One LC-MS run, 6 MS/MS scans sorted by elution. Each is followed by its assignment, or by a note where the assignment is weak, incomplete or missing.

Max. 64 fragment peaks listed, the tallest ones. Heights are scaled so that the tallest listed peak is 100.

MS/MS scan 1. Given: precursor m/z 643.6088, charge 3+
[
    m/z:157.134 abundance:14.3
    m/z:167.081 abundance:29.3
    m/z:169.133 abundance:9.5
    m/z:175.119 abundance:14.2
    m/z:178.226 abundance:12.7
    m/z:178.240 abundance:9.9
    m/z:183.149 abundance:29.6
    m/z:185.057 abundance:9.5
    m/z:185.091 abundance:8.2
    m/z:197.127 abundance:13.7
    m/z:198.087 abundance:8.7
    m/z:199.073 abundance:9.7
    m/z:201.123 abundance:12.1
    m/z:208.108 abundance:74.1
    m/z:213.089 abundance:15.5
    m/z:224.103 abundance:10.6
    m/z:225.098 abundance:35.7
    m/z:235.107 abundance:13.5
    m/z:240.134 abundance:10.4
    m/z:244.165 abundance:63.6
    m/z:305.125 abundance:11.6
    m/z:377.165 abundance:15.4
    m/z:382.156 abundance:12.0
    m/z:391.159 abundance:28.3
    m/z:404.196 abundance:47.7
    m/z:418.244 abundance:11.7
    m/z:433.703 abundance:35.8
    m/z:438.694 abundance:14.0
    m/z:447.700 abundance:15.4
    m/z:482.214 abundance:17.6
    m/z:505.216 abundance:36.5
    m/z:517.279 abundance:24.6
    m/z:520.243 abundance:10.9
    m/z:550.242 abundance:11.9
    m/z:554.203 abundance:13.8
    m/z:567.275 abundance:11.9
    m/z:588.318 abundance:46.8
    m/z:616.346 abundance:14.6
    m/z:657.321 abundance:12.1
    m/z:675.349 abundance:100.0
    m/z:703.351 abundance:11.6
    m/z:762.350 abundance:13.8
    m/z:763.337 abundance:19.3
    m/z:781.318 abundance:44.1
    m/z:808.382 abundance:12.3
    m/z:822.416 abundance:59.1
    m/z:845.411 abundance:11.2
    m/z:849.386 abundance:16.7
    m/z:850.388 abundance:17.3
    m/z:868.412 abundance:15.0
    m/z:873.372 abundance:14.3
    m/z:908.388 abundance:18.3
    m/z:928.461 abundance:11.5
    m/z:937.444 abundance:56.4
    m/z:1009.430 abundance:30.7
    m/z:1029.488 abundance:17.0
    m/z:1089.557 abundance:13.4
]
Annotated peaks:
675.349,y6
244.165,y2
822.416,y7
937.444,y8
404.196,y3
588.318,y5
781.318,b7-98
505.216,b9-98^2
225.098,b2
1009.430,b9-98
391.159,b7-98^2
517.279,y4
447.700,b8-98^2
554.203,b9^2
235.107,int FS
Putative IDs: {"SHKDDS[Phospho]ELDFSALC[Carbamidomethyl]PK": "90%", "S[Phospho]HKDDSELDFSALC[Carbamidomethyl]PK": "10%"}
Too few site-determining ions to place the modification firmly.
Precursor error: +1.2 ppm
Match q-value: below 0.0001
Taxon: Mus musculus
Neutral mass: 1927.805 Da
Stretches of unproven order: S1-H2, K3-L8, P15-K16

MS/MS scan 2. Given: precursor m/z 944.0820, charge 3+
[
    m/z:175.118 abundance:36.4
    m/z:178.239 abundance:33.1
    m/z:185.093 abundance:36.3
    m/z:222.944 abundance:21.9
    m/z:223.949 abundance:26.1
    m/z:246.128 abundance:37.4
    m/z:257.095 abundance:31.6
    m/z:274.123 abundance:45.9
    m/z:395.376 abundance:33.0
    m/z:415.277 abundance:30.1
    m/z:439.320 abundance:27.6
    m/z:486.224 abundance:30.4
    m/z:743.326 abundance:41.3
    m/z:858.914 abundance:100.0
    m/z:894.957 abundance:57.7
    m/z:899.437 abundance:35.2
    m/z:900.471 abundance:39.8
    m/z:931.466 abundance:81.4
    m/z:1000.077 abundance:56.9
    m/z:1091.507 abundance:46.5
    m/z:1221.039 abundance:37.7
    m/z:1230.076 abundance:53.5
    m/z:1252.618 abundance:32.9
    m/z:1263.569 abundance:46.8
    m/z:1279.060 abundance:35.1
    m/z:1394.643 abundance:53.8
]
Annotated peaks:
858.914,y15^2
931.466,y8
1394.643,y12
1230.076,y23-98^2
1263.569,y11
1091.507,y9
274.123,b2
246.128,a2
175.118,y1
185.093,int PS
1279.060,y23^2
Putative IDs: {"LC[Carbamidomethyl]PSSVDTSS[Phospho]PPKMTAC[Carbamidomethyl]PSLQEAMR": "50%", "LC[Carbamidomethyl]PSS[Phospho]VDTSSPPKMTAC[Carbamidomethyl]PSLQEAMR": "15%", "LC[Carbamidomethyl]PSSVDTS[Phospho]SPPKMTAC[Carbamidomethyl]PSLQEAMR": "10%", "LC[Carbamidomethyl]PSSVDT[Phospho]SSPPKMTAC[Carbamidomethyl]PSLQEAMR": "10%", "something else": "15%"}
Too few site-determining ions to place the modification firmly.
Taxon: Mus musculus
Neutral mass: 2829.224 Da

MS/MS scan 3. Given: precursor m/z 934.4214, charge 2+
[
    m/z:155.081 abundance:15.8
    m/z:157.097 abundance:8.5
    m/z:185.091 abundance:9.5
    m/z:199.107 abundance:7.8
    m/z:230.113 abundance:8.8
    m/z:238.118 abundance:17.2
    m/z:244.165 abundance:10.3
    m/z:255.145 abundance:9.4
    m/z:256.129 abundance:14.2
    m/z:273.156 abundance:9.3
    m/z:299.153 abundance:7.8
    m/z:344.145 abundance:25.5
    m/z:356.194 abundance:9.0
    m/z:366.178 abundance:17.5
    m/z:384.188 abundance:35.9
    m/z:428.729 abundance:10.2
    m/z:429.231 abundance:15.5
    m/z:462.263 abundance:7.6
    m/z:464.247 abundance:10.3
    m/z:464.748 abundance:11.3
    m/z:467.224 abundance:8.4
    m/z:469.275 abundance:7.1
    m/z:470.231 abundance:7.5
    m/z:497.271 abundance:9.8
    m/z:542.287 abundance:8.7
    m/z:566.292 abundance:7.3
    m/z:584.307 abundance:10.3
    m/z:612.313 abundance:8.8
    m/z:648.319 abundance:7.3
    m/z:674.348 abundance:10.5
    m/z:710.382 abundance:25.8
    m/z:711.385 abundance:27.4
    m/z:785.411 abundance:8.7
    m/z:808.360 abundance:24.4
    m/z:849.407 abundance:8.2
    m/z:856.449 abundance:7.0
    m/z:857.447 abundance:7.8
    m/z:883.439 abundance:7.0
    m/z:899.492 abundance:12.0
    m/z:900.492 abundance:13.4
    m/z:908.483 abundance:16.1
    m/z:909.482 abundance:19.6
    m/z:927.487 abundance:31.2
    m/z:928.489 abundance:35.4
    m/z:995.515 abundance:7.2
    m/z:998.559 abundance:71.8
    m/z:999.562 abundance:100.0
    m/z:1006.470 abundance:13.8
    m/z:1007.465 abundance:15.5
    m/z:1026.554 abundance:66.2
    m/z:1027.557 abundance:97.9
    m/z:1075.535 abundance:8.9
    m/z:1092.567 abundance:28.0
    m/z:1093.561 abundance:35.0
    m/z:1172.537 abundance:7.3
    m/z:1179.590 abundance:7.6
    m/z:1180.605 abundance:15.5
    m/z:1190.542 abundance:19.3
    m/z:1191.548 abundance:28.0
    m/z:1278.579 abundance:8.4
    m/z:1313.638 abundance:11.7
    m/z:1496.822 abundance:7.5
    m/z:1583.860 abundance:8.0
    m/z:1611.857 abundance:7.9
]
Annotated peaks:
344.145,b3
1313.638,y13-98
674.348,y6
462.263,y4
Putative IDs: {"IDDIPGLSDTS[Phospho]PDLSSR": "45%", "IDDIPGLS[Phospho]DTSPDLSSR": "25%", "IDDIPGLSDT[Phospho]SPDLSSR": "15%"}
Too few site-determining ions to place the modification firmly.
Neutral mass: 1866.828 Da

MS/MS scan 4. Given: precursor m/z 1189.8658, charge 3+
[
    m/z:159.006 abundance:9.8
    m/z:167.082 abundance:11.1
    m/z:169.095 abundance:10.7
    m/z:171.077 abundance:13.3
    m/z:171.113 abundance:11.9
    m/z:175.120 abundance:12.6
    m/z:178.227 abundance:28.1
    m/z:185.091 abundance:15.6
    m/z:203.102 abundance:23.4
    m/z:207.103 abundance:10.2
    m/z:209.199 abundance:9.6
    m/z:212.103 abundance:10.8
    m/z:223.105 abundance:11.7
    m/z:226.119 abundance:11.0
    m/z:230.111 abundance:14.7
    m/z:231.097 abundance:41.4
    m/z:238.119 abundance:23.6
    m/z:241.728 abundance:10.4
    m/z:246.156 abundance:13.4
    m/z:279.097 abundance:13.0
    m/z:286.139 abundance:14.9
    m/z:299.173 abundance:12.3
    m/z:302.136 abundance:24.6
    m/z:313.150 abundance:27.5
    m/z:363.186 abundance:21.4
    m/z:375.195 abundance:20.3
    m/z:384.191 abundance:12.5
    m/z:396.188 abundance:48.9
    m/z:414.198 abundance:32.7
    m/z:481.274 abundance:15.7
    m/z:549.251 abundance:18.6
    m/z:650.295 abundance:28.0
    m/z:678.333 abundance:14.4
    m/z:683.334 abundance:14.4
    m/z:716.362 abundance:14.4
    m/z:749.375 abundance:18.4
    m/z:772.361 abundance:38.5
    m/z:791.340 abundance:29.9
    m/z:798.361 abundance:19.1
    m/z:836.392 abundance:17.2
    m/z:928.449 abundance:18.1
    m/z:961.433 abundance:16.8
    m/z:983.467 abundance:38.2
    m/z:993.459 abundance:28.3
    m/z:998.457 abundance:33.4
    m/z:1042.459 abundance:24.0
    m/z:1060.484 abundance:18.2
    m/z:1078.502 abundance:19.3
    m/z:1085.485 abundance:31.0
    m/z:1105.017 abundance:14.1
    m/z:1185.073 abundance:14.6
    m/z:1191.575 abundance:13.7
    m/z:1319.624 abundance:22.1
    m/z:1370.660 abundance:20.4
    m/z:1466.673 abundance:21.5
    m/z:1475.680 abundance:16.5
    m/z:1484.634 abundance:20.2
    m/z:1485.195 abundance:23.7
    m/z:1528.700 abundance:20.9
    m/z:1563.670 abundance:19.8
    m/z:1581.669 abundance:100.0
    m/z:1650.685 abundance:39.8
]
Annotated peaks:
772.361,y8
998.457,y10
1085.485,y11
993.459,y18^2
313.150,b4-98
1042.459,b21-18^2
1466.673,y14
375.195,y3
1185.073,y23-98^2
246.156,y2
175.120,y1
384.191,b5-98
226.119,int PGA
169.095,b2-98
Putative IDs: {"S[Phospho]VSGASTGLSSSPLSSPRS[Phospho]PVFSFSPEPGAGDEAR": "15%", "S[Phospho]VSGASTGLSSSPLSS[Phospho]PRSPVFSFSPEPGAGDEAR": "10%", "SVSGASTGLSSS[Phospho]PLSSPRS[Phospho]PVFSFSPEPGAGDEAR": "5%", "SVS[Phospho]GASTGLSSSPLSSPRS[Phospho]PVFSFSPEPGAGDEAR": "5%", "something else": "65%"}
Too few site-determining ions to place the modification firmly.
Neutral mass: 3566.576 Da

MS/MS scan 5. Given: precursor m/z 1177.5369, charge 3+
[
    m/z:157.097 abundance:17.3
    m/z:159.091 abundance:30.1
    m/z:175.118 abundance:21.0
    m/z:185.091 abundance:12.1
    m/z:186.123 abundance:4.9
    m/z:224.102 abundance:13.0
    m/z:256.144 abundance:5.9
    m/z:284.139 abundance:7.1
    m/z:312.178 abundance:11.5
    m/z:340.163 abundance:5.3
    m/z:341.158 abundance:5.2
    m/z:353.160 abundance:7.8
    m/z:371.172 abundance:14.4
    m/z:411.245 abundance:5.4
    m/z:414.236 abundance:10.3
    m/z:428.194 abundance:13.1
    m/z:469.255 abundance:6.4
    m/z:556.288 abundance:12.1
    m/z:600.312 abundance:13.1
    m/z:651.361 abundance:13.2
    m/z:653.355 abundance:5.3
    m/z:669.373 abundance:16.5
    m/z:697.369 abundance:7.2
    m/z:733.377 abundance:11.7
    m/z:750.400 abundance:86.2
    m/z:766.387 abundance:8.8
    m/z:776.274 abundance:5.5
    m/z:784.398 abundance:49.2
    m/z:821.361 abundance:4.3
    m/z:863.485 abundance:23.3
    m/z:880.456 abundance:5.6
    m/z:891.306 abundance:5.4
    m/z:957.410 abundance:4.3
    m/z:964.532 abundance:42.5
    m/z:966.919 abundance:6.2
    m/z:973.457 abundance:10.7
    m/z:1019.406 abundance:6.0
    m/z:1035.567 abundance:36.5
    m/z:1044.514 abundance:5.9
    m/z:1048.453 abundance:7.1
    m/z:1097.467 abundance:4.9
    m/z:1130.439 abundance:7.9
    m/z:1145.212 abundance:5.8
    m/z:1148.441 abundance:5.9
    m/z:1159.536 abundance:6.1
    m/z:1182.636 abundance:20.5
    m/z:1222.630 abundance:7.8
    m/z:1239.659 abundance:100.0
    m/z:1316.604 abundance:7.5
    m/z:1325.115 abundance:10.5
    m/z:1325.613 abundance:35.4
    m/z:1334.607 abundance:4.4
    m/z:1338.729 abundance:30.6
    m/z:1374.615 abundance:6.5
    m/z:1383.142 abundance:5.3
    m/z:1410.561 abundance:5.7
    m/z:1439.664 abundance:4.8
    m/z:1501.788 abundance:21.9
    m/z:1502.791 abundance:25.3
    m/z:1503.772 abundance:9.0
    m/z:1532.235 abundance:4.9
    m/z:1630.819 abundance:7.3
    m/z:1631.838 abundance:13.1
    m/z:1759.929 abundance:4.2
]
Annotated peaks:
1239.659,y11
750.400,y6
784.398,b7
964.532,y8
1035.567,y9
1338.729,y12
159.091,immonium W
1502.791,y13+i
863.485,y7
1501.788,y13
175.118,y1
1182.636,y10
157.097,a2
669.373,b6
371.172,b3
651.361,b6-18
428.194,b4
185.091,b2
556.288,b5
733.377,y6-17
312.178,y2
1325.115,y23-98^2
414.236,int GKLD
766.387,b7-18
353.160,b3-18
1222.630,y11-17
1630.819,y14
697.369,int PWGKLD
284.139,int PW
469.255,int PWGK
1159.536,b10
1044.514,b9
256.144,int PW-28
411.245,y3
340.163,int PNQ
341.158,int PWG
186.123,int GK
Putative IDs: {"SPWGKLDPYDS[Phospho]SEDDKEYVGFATLPNQVHR": "50%", "SPWGKLDPYDSS[Phospho]EDDKEYVGFATLPNQVHR": "50%"}
Too few site-determining ions to place the modification firmly.
Taxon: Mus musculus
Neutral mass: 3529.589 Da

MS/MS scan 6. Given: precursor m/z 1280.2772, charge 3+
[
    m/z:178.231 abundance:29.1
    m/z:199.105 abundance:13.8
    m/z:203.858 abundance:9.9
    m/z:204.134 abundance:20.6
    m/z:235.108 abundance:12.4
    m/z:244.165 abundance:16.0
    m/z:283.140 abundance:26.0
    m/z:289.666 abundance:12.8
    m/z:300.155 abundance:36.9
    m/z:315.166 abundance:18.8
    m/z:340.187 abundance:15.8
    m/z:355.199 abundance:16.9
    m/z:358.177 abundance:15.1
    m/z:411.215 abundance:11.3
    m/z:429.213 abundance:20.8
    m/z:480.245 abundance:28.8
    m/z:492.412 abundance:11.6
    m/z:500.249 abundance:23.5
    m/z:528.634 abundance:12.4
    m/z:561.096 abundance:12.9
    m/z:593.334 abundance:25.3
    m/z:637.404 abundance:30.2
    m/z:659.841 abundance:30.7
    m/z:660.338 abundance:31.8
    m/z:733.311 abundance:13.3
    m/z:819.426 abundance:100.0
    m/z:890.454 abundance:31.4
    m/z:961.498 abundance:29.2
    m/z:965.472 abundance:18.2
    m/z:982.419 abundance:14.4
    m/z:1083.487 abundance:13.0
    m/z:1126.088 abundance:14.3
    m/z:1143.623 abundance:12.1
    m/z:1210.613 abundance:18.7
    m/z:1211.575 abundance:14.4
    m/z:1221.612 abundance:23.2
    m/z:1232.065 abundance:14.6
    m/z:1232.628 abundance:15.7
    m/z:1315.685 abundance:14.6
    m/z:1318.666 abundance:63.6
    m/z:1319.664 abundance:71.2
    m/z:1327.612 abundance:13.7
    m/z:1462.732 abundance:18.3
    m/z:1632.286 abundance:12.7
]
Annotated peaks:
819.426,y7
1319.664,y12+i
1318.666,y12
300.155,b3
660.338,y12^2+i
890.454,y8
659.841,y12^2
637.404,int PGQLLK
961.498,y9
480.245,y4
283.140,int PGQ
593.334,y5
500.249,int PPYAA
1221.612,y11
429.213,b4-18
204.134,y2
315.166,y3-18
1462.732,y14
965.472,b9
340.187,int PEL
358.177,int PPY
235.108,int FS
Putative IDs: {"IADFGFSNLFT[Phospho]PGQLLKTWC[Carbamidomethyl]GSPPYAAPELFEGK": "55%", "IADFGFSNLFTPGQLLKT[Phospho]WC[Carbamidomethyl]GSPPYAAPELFEGK": "20%", "IADFGFSNLFTPGQLLKTWC[Carbamidomethyl]GS[Phospho]PPYAAPELFEGK": "10%"}
Too few site-determining ions to place the modification firmly.
Taxon: Mus musculus
Neutral mass: 3837.810 Da

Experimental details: The material is from Mus musculus. Experimental condition: strain: C57; material: sensorimotor cortex homogenate; treatment: alpha-synuclein preformed fibrils; time: 3 months post-injection; extract: phosphopeptide enrichment (PolyMAC). For digestion, trypsin was used. Recorded with HCD fragmentation (instrument: Orbitrap Fusion Lumos).